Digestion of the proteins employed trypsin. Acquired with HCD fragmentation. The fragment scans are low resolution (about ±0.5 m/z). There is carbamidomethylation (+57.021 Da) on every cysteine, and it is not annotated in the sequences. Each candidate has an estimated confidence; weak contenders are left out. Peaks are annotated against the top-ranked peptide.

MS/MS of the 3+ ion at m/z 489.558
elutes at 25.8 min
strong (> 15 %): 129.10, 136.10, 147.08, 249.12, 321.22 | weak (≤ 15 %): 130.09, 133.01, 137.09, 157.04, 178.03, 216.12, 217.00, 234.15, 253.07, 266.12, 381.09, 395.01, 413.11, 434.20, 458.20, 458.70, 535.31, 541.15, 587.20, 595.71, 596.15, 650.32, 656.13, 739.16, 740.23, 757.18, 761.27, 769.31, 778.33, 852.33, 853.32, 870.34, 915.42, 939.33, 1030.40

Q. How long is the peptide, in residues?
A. Residues: 12.

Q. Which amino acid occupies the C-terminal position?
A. That is lysine (K).

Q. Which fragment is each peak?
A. 147.08 -> y1 +K | 234.15 -> y2 +S | 321.22 -> y3 +S | 434.20 -> y4 +L | 535.31 -> y5 +T | 650.32 -> y6 +D | 778.33 -> y7 +Q | 915.42 -> y8 +H | 1030.40 -> y9 +D | 595.71 -> y10++ +C | 129.10 -> y1-H2O | 216.12 -> y2-H2O | 249.12 -> a2 | 136.10 -> Y immonium

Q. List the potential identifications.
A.
#1 YICDHQDTLSSK | 99%

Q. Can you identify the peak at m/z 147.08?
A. m/z 147.08: y1, the last residue (K), charge 1+.